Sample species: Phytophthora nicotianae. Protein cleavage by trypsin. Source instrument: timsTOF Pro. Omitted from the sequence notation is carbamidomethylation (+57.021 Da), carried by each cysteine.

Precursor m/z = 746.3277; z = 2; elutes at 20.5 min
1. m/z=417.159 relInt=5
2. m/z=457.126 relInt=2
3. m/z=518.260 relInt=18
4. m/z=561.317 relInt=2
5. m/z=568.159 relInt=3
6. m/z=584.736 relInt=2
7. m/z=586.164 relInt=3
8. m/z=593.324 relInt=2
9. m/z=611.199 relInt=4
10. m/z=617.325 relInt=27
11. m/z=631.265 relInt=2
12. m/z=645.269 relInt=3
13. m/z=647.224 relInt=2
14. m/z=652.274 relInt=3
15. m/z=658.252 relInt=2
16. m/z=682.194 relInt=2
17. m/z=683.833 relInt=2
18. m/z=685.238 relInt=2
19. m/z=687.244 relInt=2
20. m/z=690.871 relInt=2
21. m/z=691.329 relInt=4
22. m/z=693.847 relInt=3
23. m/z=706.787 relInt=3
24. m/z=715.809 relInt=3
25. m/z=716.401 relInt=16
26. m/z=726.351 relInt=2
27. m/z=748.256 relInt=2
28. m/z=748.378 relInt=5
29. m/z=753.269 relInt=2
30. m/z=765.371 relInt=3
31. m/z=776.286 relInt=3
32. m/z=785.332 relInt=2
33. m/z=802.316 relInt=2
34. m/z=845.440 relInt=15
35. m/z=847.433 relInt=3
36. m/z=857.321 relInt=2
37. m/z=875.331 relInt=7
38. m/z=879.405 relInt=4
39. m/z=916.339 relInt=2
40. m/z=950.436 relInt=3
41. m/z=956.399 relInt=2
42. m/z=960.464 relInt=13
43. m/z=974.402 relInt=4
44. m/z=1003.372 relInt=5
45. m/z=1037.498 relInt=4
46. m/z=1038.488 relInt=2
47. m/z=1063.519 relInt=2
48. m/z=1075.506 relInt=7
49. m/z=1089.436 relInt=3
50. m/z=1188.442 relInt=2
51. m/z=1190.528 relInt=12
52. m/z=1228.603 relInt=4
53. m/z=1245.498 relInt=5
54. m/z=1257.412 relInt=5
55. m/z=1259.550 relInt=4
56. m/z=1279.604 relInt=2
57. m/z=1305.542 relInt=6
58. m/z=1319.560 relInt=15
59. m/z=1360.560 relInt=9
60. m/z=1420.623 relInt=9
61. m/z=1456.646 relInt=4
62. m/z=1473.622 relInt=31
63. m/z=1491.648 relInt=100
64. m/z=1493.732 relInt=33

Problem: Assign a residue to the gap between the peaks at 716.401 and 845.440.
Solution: Observed 129.039, residue mass 129.043, matched to glutamate (E).

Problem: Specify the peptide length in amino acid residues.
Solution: Residues: 13.

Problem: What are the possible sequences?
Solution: ATEDDDEVVDRDL
Estimated confidence: 0.99

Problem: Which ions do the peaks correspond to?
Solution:
ion	m/z
y4	518.260
y5 +V	617.325
y6 +V	716.401
y7 +E	845.440
y8 +D	960.464
y9 +D	1075.506
y10 +D	1190.528
y11 +E	1319.560
y12 +T	1420.623
b4	417.159
b6 +DD	647.224
b8 +EV	875.331
b9 +V	974.402
b10 +D	1089.436
b12 +RD	1360.560
b8-H2O	857.321
b9-H2O	956.399
parent	1491.648

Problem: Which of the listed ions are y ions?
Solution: y4, y5, y6, y7, y8, y9, y10, y11 and y12.

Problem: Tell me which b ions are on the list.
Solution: b4, b6, b8, b9, b10 and b12.

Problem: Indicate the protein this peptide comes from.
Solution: Translocation protein SEC62 (L915_06422, W2LFD7), residues 322 to 334; it is shared, with other genes numbering 1.

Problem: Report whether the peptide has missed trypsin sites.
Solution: Cleavage did not occur after R11; the total is 1.